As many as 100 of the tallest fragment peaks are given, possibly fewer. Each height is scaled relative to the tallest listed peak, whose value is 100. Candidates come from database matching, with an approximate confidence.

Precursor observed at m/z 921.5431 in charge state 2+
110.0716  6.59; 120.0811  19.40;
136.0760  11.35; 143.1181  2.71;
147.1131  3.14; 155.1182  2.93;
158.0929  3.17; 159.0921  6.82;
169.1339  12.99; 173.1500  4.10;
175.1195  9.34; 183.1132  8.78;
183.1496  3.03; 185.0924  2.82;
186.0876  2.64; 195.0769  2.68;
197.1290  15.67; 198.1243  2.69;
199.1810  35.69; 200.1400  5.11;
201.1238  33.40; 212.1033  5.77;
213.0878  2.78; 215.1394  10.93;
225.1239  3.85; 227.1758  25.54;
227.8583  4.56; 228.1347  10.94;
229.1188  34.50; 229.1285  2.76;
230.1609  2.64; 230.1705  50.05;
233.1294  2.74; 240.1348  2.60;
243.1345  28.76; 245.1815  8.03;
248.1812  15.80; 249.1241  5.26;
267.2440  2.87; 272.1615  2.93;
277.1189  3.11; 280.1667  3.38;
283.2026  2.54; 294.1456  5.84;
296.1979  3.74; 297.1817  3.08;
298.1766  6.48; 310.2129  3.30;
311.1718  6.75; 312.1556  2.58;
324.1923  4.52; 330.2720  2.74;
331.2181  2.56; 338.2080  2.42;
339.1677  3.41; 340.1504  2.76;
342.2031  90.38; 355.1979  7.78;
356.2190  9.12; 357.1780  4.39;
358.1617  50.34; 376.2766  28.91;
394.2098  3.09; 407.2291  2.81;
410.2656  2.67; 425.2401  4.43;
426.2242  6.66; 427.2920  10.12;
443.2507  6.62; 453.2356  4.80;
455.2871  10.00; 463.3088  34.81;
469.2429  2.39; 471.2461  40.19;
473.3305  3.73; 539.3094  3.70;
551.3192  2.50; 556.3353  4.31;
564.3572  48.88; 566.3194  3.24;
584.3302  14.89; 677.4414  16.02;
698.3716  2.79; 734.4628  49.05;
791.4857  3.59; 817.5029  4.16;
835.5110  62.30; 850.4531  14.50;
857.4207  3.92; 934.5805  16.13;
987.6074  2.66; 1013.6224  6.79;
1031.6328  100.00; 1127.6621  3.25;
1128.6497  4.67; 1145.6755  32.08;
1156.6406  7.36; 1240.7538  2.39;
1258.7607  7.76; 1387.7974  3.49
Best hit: IIDLEINPVTGLTSK[TMT6plex] [confident]
Modified residues: a TMT 6/10/11-plex tag on K15
Molecular formula: C80[13C]4H145N18[15N]O26
Monoisotopic mass: 1841.0713 Da
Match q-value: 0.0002
Taxon: Drosophila melanogaster
Residues whose order the peaks leave open: none
Assignments: y1 (376.2766), y2 (463.3088), y3 (564.3572), y4 (677.4414), y5 (734.4628), y6 (835.5110), y7 (934.5805), y8 (1031.6328), y9 (1145.6755), y10 (1258.7607), y11 (1387.7974), b2 (227.1758), b3 (342.2031), b4 (455.2871), b5 (584.3302), y6-H2O (817.5029), y8-H2O (1013.6224), y9-H2O (1127.6621), y9-NH3 (1128.6497), y10-H2O (1240.7538), b3-H2O (324.1923), b5-H2O (566.3194), a2 (199.1810), a4 (427.2920), a5 (556.3353), PV-CO internal (169.1339), VT-H2O internal (183.1132), PV internal (197.1290), IN-CO internal (200.1400), VT internal (201.1238), NP internal (212.1033), LT internal (215.1394), LE-H2O internal (225.1239), IN internal (228.1347), ID internal (229.1188), LE internal (243.1345), TGL internal (272.1615), PVT-H2O internal (280.1667), PVT internal (298.1766), NPV internal (311.1718), LEI-H2O internal (338.2080), EIN-H2O internal (339.1677), DLE-H2O internal (340.1504), PVTG internal (355.1979), LEI internal (356.2190), EIN internal (357.1780), DLE internal (358.1617), IDLE internal (471.2461), intact tag (230.1705)

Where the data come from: The material is from Drosophila melanogaster. Conditions of this sample: extract: iPOND streptavidin pull-down of EdU-labelled nascent chromatin; multiplexed conditions: EdU pulse and thymidine chase replicates. The protein sample was treated with trypsin for digestion. Fragmentation type: HCD.